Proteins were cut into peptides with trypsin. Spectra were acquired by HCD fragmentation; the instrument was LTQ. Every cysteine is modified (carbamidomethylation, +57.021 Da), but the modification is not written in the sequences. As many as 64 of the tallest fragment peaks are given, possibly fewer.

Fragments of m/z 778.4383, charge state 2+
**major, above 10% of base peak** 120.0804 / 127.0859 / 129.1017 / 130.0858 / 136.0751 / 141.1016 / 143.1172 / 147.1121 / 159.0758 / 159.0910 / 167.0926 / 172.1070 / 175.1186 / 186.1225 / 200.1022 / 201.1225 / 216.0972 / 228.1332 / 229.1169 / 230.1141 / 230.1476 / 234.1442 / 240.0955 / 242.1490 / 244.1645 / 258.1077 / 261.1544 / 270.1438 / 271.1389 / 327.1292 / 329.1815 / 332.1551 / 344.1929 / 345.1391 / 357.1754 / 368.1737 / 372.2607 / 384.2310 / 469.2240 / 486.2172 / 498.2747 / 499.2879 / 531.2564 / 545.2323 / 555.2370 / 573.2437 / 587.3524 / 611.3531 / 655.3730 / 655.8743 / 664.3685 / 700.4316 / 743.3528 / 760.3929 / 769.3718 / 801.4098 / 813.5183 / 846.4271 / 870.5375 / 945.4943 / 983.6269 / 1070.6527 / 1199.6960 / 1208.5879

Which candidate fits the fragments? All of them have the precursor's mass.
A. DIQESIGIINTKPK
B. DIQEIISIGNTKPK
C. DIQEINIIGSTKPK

A: DIQESIGIINTKPK. The b and y ion matches total 15 for A, 9 for B and 8 for C.

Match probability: 0.99
Assigned peaks: y1 +K 147.1121 | y2 +P 244.1645 | y3 +K 372.2607 | y5 +NT 587.3524 | y6 +I 700.4316 | y7 +I 813.5183 | y8 +G 870.5375 | y9 +I 983.6269 | y10 +S 1070.6527 | y11 +E 1199.6960 | b2 +DI 229.1169 | b3 +Q 357.1754 | b4 +E 486.2172 | b5 +S 573.2437 | b7 +IG 743.3528 | y1-H2O 129.1017 | y1-NH3 130.0858 | y12-H2O²⁺ 655.3730 | b5-H2O 555.2370 | a2 201.1225 | a3 329.1815 | internal-NT 216.0972 | internal-IN 228.1332 | internal-QE-CO 230.1141 | internal-TK 230.1476 | internal-QE-H2O 240.0955 | internal-IQ 242.1490 | internal-QE 258.1077 | internal-QES-H2O 327.1292 | internal-NTK 344.1929 | internal-QES 345.1391 | y12-H2O²⁺ 13C 655.8743